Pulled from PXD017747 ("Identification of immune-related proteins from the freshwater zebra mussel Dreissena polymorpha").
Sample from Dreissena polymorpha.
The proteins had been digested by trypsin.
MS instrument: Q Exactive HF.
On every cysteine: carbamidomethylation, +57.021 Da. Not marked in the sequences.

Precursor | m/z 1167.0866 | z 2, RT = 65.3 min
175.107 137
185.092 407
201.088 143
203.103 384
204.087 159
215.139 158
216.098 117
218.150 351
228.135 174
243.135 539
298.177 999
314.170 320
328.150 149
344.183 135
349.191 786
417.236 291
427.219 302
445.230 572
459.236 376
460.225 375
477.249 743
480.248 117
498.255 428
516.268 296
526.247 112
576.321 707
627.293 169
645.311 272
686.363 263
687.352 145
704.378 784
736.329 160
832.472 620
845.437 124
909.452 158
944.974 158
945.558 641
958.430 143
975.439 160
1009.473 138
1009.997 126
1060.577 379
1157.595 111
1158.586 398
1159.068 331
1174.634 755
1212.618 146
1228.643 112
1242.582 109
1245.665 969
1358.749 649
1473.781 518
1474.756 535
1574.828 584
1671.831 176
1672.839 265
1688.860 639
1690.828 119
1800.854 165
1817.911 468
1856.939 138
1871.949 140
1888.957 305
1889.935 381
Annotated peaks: 218.150 is y2; 349.191 is y3; 477.249 is y4; 576.321 is y5; 704.378 is y6; 832.472 is y7; 945.558 is y8; 1060.577 is y9; 1174.634 is y10; 1245.665 is y11; 1358.749 is y12; 1473.781 is y13; 1574.828 is y14; 1688.860 is y15; 1817.911 is y16; 909.452 is y16^2+; 1888.957 is y17; 944.974 is y17^2+; 203.103 is b2; 445.230 is b4; 516.268 is b5; 645.311 is b6; 975.439 is b9; 1856.939 is b17; 460.225 is y4-NH3; 687.352 is y6-NH3; 1157.595 is y10-NH3; 1228.643 is y11-NH3; 1671.831 is y15-NH3; 185.092 is b2-H2O; 298.177 is b3-H2O; 427.219 is b4-H2O; 498.255 is b5-H2O; 627.293 is b6-H2O; 175.107 is a2; 417.236 is a4; 1158.586 is precursor-NH3^2+; 201.088 is EA internal; 215.139 is TL internal; 216.098 is NT internal; 228.135 is QV internal; 243.135 is LE internal; 314.170 is LEA internal; 344.183 is TLE internal; 1672.839 is y15-NH3 13C
Matches:
1. TTLEAENTDLANDLKQVQMAK - near certain
Chemical formula: C97H165N27O37S
Theoretical neutral mass: 2332.1580 Da
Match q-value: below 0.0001
Taxon: Dreissena polymorpha
Observed mass: 2332.159 Da
Order not fixed by the main ion series: L3-E4, A20-K21